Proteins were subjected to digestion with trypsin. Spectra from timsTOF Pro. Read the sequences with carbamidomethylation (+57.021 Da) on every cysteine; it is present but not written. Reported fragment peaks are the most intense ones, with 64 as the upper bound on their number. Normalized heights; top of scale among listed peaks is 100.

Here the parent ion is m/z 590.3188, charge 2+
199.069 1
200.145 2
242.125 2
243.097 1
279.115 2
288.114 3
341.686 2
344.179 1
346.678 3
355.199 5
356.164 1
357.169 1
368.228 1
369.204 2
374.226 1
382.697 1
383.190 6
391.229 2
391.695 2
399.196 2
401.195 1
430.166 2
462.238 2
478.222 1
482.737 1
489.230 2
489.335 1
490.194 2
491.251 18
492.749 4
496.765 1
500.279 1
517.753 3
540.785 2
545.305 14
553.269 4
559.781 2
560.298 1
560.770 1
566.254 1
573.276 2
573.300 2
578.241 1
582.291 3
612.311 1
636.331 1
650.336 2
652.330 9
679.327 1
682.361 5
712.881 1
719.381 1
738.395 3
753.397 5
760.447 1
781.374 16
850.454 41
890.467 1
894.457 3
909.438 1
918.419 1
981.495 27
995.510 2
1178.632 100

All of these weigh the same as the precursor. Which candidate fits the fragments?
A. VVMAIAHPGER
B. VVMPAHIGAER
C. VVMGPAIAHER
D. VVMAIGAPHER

It is B, VVMPAHIGAER. Matched b and y ions stand at 4 for A, 8 for B, 4 for C and 4 for D.

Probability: 99%
Fragment annotation:
ion	m/z
y6^2	341.686
y9-17^2	482.737
y9^2	491.251
y10^2	540.785
y5	545.305
y6	682.361
y7	753.397
y8	850.454
y9	981.495
Probable co-eluting peptide: GETIEVYGEGK [z=2] - y6 652.330, y7 781.374, y8 894.457, y9 995.510